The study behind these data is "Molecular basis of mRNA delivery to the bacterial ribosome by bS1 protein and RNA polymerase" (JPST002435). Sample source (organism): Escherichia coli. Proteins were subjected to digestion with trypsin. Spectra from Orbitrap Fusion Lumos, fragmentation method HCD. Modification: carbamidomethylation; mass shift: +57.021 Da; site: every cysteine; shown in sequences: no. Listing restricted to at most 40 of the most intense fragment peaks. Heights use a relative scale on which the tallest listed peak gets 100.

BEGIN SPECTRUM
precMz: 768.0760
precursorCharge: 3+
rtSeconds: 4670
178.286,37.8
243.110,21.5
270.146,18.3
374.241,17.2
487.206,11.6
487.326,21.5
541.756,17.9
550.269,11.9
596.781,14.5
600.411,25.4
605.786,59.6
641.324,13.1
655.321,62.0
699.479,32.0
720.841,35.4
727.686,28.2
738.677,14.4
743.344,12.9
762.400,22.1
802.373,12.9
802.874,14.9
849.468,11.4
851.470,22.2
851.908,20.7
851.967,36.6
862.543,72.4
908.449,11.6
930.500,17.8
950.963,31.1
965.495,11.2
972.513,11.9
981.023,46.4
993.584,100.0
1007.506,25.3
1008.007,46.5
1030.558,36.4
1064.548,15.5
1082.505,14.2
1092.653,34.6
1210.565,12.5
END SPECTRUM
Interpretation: GGQVTYHGPGQQVMYVLLNLK [confident, 99%]
Mods: none
Chemical formula: C104H164N28O29S
Calculated mass: 2301.1940 Da
Matched intensity: 69%
Source protein: Octanoyltransferase (lipB, P60721)
Peak labels: y8 = 993.584, y7 = 862.543, b13^2 = 655.321, b12^2 = 605.786, y17^2 = 981.023, y18^2 = 1030.558, b14^2 = 720.841, y9 = 1092.653, y6 = 699.479, y5 = 600.411, precursor-NH3^3 = 762.400, y4 = 487.326, b3 = 243.110, b16^2 = 851.908, b11^2 = 541.756, y16^2 = 930.500, y3 = 374.241, b15^2+i = 802.874, b12-H2O^2 = 596.781, b11 = 1082.505, b15^2 = 802.373, b7 = 743.344, b12 = 1210.565, y17-NH3^2 = 972.513, b17^2 = 908.449